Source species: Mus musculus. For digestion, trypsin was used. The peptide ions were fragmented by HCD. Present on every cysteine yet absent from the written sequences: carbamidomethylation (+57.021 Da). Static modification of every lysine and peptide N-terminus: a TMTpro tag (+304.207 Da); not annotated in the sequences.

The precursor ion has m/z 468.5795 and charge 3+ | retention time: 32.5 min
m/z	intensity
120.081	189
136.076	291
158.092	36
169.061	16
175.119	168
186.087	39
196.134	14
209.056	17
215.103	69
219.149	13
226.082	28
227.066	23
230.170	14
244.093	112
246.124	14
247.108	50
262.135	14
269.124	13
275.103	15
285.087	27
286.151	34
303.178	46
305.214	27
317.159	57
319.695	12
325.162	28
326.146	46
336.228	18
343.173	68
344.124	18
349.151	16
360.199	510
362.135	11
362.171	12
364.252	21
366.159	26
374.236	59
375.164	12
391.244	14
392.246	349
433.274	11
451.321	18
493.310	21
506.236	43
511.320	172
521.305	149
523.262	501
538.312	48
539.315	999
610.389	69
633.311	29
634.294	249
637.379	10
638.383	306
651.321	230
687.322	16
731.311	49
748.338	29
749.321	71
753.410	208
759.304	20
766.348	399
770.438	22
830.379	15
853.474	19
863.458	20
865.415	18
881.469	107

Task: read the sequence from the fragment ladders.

The neutral mass of the precursor (m/z 468.5795, 3+) is 1402.717 Da.

y ladder (C-terminus first), start = water + proton (19.018):
y1 175.119: +156.101 = R
y2 303.178: +128.059 = Q
y3 360.199: +57.021 = G
y4 523.262: +163.063 = Y
y5 651.321: +128.059 = Q
y6 766.348: +115.027 = D
y7 865.415: +99.067 = V
Last y ion to MH+: 538.31 = maybe A + Y, or F + S, or H + P, after taking off the terminal +304.21; order not shown

From the N-terminus, the b series, with one proton (1.007) as its origin:
b1 392.246: +391.239 = S with the terminal +304.21
b2 539.315: +147.069 = F
b3 638.383: +99.068 = V
b4 753.410: +115.027 = D
b5 881.469: +128.059 = Q

The peptide assignment is SFVDQYGQR, for which the calculated mass is 1402.717 Da.

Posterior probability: 99%
Labelled peaks: 120.08 imm. F | 136.08 imm. Y | 158.09 y1-NH3 | 175.12 y1 | 186.09 GQ internal | 215.10 VD internal | 244.09 DQ internal | 262.14 y4++ | 286.15 y2-NH3 | 303.18 y2 | 305.21 tag ion | 343.17 y3-NH3 | 349.15 QYG internal | 360.20 y3 | 362.17 FVD internal | 364.25 a1 | 375.16 y6-NH3++ | 392.25 b1 | 506.24 y4-NH3 | 511.32 a2 | 521.31 b2-H2O | 523.26 y4 | 539.32 b2 | 610.39 a3 | 634.29 y5-NH3 | 638.38 b3 | 651.32 y5 | 748.34 y6-H2O | 749.32 y6-NH3 | 753.41 b4 | 766.35 y6 | 853.47 a5 | 863.46 b5-H2O | 865.42 y7 | 881.47 b5